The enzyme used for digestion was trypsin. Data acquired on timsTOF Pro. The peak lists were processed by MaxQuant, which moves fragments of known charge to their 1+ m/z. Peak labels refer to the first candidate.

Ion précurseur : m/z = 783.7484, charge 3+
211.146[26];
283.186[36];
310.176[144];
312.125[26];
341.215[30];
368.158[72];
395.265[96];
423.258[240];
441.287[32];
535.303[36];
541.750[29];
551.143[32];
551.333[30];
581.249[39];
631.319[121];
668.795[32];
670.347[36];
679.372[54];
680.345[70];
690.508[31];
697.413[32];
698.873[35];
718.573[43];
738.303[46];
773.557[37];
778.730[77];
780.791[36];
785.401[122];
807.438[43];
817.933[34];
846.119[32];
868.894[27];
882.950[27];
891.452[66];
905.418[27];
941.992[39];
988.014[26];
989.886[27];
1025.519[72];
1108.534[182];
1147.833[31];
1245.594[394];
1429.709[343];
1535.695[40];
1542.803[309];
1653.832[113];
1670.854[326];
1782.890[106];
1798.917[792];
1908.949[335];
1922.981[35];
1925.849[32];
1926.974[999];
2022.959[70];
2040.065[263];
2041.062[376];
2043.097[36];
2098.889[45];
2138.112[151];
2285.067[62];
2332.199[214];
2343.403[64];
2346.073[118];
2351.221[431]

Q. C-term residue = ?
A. That is arginine (R).

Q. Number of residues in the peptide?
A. A total of 19 residues.

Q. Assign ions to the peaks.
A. {"b_3+": 310.176, "internal VIQ": 341.215, "a_4+": 395.265, "b_4+": 423.258, "b_6+": 679.372, "b_7+": 807.438, "b_14++": 817.933, "y_14-NH3++": 891.452, "y_8+": 1108.534, "y_9+": 1245.594, "y_11+": 1429.709, "y_12+": 1542.803, "y_13-NH3+": 1653.832, "y_13+": 1670.854, "y_14+": 1798.917, "y_15+": 1926.974, "y_16+": 2040.065, "y_16+ isotope": 2041.062}

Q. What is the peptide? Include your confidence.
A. [Gln->pyro-Glu]-QVVIQQQIAIHHQQQFQHR
Certainty: 99%
Lower-ranked matches: nothing close

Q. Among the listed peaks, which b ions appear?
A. b3, b4, b6, b7 and b14.

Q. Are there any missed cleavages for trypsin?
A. There are none.

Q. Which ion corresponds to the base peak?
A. The ion y_15+ gives the peak at m/z 1926.974; it corresponds to the last 15 residues (QQQIAIHHQQQFQHR), charge 1+.

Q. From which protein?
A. Polyhomeotic-like protein 1 (Phc1, Q64028), residues 392 to 410.